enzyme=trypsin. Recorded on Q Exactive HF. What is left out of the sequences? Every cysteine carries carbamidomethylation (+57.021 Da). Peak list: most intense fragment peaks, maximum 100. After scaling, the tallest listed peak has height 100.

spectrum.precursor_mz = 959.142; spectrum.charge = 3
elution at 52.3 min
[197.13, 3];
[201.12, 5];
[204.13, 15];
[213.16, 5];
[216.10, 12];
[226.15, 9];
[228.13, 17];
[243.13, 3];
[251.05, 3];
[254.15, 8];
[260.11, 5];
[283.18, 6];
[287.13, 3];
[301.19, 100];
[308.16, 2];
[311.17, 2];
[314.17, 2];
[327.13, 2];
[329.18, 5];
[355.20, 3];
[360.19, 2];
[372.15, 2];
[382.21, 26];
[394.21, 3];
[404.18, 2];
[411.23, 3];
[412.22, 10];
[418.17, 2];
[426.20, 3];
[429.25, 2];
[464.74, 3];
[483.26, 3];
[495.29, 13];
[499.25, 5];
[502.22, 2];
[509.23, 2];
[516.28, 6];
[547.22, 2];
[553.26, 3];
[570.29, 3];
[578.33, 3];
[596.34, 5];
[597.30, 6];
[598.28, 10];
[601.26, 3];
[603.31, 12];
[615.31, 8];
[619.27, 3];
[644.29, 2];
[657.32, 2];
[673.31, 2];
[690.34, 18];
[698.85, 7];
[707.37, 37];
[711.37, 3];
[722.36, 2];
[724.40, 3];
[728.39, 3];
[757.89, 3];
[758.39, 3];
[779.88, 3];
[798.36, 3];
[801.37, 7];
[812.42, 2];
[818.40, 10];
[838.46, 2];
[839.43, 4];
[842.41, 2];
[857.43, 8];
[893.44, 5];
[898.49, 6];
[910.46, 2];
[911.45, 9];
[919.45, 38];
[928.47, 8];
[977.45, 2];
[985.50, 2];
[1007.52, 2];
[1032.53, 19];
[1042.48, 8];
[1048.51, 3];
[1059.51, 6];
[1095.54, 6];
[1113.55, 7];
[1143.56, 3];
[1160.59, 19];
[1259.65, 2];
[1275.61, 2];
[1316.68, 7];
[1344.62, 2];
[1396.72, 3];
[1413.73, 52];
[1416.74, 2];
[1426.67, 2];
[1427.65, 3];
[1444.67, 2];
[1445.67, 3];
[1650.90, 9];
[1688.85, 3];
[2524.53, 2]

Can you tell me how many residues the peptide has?
Residue count: 28.

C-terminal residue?
K (lysine).

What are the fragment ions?
y_2 204.13 | y_3 301.19 | y_4 429.25 | y_5 516.28 | y_6 603.31 | y_7 690.34 | y_8 818.40 | y_9 919.45 | y_10 1032.53 | y_11 1160.59 | y_12 1259.65 | y_13 1316.68 | y_14 1413.73 | y_14²⁺ 707.37 | y_15²⁺ 757.89 | y_17 1688.85 | b_2 228.13 | b_3 329.18 | b_6 615.31 | b_7 728.39 | b_8 857.43 | b_9 928.47 | b_10 1059.51 | y_3-H2O 283.18 | y_4-H2O 411.23 | y_5-NH3 499.25 | y_7-NH3 673.31 | y_8-NH3 801.37 | y_11-NH3 1143.56 | y_14-NH3²⁺ 698.85 | b_3-H2O 311.17 | b_4-H2O 412.22 | b_6-H2O 597.30 | b_6-NH3 598.28 | b_7-NH3 711.37 | b_8-H2O 839.43 | b_9-H2O 910.46 | b_9-NH3 911.45 | b_10-NH3 1042.48 | b_14-H2O 1444.67 | b_14-NH3 1445.67 | internal-NT 216.10 | internal-LE 243.13 | internal-PGV 254.15 | internal-MQ 260.11 | internal-TNA 287.13 | internal-ALE 314.17 | internal-TPGV 355.20 | internal-PGVQ 382.21 | internal-QSST 404.18 | internal-AMQS 418.17 | internal-PGVQI 495.29 | internal-PGVQIT 596.34 | y_15²⁺ 13C 758.39

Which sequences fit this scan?
LNTTNALEAMQSSTPGVQITQSSSQPGK, high

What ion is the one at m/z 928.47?
m/z 928.47 is due to b_9, that is, the first 9 residues (LNTTNALEA), charge 1+.

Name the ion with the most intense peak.
The identity of the m/z 301.19 peak is y_3: the last 3 residues (PGK), charge 1+.

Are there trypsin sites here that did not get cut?
There are none.

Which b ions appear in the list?
b2, b3, b6, b7, b8, b9 and b10.